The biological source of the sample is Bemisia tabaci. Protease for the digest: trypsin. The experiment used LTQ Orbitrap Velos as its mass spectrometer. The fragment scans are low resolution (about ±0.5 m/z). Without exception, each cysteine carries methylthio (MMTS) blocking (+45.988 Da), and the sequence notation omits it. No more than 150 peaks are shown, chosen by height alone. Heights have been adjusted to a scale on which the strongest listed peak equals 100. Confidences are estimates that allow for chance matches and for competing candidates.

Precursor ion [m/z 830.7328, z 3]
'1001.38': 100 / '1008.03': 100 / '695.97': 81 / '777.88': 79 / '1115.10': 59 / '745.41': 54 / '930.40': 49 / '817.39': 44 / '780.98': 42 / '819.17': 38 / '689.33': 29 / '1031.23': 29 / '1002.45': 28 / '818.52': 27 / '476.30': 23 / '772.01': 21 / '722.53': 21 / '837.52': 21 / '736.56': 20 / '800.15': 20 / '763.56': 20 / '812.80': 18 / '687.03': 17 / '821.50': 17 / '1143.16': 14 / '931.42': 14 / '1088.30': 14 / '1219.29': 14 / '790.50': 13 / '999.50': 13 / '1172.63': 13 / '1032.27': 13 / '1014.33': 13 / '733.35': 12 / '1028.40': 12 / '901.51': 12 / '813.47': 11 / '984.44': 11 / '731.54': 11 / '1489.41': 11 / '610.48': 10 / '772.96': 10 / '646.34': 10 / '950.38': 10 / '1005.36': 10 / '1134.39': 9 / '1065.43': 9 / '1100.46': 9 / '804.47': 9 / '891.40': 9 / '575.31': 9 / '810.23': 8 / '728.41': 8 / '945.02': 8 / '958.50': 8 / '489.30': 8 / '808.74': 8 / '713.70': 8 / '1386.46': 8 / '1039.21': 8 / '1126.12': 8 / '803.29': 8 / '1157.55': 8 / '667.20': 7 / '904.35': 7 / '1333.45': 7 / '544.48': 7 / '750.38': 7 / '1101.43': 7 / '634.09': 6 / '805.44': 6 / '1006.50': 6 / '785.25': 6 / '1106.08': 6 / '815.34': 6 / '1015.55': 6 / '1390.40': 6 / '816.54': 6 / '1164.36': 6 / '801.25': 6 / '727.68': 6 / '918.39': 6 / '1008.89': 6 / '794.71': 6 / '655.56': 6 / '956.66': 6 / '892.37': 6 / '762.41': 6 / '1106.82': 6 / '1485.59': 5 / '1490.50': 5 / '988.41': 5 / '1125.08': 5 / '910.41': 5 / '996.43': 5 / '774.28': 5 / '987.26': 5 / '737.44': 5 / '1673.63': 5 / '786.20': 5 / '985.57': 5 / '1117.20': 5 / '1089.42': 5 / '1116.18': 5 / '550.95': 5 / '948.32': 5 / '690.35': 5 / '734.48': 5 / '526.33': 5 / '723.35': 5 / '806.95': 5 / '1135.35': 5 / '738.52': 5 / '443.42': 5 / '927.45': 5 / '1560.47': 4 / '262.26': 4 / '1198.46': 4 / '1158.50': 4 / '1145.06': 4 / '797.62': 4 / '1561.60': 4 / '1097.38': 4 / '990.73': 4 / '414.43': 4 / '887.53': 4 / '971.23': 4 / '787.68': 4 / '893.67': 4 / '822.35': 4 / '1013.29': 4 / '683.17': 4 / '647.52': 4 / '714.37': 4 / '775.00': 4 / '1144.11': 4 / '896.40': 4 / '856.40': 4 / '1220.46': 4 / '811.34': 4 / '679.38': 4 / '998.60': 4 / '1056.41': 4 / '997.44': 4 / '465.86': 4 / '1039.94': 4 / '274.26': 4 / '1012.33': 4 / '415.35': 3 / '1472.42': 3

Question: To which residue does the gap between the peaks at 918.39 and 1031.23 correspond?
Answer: The spacing comes out at 112.84. That corresponds to leucine or isoleucine (L/I), residue mass 113.08.

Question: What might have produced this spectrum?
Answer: QPAYTNQDLGMNGVAIQNVDVDK
Certainty: 0.99
Next best: none in contention

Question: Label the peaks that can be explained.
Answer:
y9 1001.38
b19^2 1008.03
b13^2 695.97
y15-H2O^2 777.88
b21^2 1115.10
b14^2 745.41
y8 930.40
y7 817.39
b15^2 780.98
y6 689.33
b9 1031.23
y9 isotope 1002.45
y7 isotope 818.52
y4 476.30
b15-H2O^2 772.01
b16^2 837.52
b14-H2O^2 736.56
b13-H2O^2 687.03
y8 isotope 931.42
b22^2 or y22-H2O^2 1172.63
b9 isotope 1032.27
b9-NH3 1014.33
b17^2 901.51
y9-NH3 984.44
b11^2 610.48
b20^2 1065.43
y10 1100.46
y5 575.31
b18^2 958.50
b7 803.29
y11 1157.55
b12 1333.45
y10 isotope 1101.43
b8 918.39
b16 1673.63
y9-NH3 isotope 985.57
y6 isotope 690.35
y11 isotope 1158.50

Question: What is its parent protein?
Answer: Hexamerin (A0A2D0YV46), residues 535 to 557 (not unique: other genes encoding it, 1).

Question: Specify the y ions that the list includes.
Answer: y4, y5, y6, y7, y8, y9, y10 and y11.